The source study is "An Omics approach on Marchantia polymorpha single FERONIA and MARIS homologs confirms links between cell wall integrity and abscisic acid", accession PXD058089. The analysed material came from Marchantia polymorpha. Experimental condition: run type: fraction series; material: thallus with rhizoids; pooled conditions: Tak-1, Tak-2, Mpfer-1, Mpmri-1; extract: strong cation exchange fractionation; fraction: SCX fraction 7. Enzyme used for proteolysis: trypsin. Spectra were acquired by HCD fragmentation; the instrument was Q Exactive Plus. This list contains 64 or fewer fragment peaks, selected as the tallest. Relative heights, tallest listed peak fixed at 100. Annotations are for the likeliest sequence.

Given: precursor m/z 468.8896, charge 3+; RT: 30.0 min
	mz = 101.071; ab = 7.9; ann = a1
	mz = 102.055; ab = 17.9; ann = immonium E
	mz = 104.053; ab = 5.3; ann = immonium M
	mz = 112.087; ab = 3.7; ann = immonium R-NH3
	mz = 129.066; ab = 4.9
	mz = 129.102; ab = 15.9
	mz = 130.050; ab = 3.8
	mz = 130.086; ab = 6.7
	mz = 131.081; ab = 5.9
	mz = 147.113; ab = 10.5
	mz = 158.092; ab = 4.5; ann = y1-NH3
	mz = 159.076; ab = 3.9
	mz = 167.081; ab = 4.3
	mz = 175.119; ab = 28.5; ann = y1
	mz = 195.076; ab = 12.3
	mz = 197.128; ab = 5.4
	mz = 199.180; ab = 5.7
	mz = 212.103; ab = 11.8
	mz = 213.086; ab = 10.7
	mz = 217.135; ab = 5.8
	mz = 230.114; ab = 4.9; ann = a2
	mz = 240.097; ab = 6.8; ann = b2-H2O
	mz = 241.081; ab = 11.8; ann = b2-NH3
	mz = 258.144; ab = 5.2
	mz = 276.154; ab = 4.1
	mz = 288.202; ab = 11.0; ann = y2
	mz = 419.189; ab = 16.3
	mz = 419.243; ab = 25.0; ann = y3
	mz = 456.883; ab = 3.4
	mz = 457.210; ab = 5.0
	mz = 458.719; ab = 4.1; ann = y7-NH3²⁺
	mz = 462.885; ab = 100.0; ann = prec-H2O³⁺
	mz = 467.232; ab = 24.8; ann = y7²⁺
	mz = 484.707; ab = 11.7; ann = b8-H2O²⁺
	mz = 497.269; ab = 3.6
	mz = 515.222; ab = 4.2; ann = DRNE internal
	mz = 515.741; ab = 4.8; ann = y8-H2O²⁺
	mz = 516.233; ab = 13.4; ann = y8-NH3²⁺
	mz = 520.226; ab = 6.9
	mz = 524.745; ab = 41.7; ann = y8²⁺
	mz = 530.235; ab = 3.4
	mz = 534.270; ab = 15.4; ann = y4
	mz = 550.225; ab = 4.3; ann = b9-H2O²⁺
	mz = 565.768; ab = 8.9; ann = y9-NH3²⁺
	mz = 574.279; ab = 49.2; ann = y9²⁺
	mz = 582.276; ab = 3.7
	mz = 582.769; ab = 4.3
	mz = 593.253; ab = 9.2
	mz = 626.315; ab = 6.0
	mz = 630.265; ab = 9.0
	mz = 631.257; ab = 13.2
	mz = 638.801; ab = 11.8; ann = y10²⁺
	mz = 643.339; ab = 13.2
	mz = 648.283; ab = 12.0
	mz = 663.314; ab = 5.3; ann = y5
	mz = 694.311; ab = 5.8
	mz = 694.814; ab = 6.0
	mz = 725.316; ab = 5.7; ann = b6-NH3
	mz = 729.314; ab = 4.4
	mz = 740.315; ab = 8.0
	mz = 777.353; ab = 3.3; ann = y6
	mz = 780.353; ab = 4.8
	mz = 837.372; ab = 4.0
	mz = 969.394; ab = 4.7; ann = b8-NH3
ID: QEVDRNEDMIR
Assignment confidence: 0.99
Elemental formula: C55H93N19O22S
Intensity explained: 63%
Bonds covered: 10 of 10
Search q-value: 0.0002
Residues the ladder does not order: none